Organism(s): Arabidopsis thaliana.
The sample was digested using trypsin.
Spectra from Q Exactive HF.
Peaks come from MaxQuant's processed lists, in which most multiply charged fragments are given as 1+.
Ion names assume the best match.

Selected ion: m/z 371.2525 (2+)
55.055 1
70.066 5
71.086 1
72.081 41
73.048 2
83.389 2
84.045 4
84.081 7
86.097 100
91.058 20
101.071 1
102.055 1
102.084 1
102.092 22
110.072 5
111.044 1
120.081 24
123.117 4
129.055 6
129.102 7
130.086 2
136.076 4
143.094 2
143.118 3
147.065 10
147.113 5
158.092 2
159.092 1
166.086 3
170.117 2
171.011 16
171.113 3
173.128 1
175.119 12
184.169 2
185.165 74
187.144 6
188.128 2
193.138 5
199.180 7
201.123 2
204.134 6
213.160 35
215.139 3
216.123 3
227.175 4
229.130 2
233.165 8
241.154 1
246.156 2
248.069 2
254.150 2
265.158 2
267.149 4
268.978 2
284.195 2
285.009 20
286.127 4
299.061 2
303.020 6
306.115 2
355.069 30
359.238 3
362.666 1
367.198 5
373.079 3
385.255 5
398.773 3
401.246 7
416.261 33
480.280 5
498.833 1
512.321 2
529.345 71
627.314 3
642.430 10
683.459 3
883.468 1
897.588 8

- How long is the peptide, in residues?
  Length: 7 residues.

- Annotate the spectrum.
  175.119 y1, 246.156 y2, 359.238 y3, 416.261 y4, 529.345 y5, 642.430 y6, 213.160 b2, 158.092 y1-17, 229.130 y2-17, 512.321 y5-17, 185.165 a2, 143.118 internal LG-28, 171.113 internal LG, 199.180 internal LL-28, 227.175 internal LL, 284.195 internal LLG, 72.081 immonium V, 86.097 immonium L/I

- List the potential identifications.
  VLLGLAR, probability 99%

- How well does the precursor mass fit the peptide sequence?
  Computed m/z 371.2527, giving -0.6 ppm error.